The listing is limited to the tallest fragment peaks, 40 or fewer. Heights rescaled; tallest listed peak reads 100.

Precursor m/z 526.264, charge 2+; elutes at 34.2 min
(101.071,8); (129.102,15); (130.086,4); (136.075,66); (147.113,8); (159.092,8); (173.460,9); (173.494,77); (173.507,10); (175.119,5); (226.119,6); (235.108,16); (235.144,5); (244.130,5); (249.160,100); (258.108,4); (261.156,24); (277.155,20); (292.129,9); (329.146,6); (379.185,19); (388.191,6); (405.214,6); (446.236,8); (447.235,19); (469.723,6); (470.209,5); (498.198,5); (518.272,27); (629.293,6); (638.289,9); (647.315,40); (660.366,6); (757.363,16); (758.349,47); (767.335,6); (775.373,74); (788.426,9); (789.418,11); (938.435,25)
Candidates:
1. LYQEAWNK 0.99
Mods: none
Calculated monoisotopic mass: 1050.5134 Da
Explained intensity: 74%
Bond coverage: 7 of 7
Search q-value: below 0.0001
Neutral mass: 1050.513 Da
Order not fixed by the main ion series: none
Matched peaks:
(101.071,8) (immonium Q); (129.102,15) (y1-H2O); (130.086,4) (y1-NH3); (136.075,66) (immonium Y); (147.113,8) (y1); (159.092,8) (immonium W); (173.460,9) (none); (173.494,77) (none); (173.507,10) (none); (175.119,5) (none); (226.119,6) (none); (235.108,16) (none); (235.144,5) (none); (244.130,5) (y2-NH3); (249.160,100) (a2); (258.108,4) (QE internal); (261.156,24) (y2); (277.155,20) (b2); (292.129,9) (YQ internal); (329.146,6) (QEA internal); (379.185,19) (y6-H2O²⁺); (388.191,6) (y6²⁺); (405.214,6) (b3); (446.236,8) (none); (447.235,19) (y3); (469.723,6) (y7²⁺); (470.209,5) (none); (498.198,5) (none); (518.272,27) (y4); (629.293,6) (none); (638.289,9) (none); (647.315,40) (y5); (660.366,6) (none); (757.363,16) (y6-H2O); (758.349,47) (y6-NH3); (767.335,6) (none); (775.373,74) (y6); (788.426,9) (none); (789.418,11) (none); (938.435,25) (y7)

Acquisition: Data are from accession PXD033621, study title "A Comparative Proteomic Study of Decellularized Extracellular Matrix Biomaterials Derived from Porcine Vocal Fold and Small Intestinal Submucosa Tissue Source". The sample originates from Sus scrofa. Sample conditions: material: vocal fold; treatment: decellularized. The peptides result from digestion with trypsin. The instrument used was Orbitrap Fusion.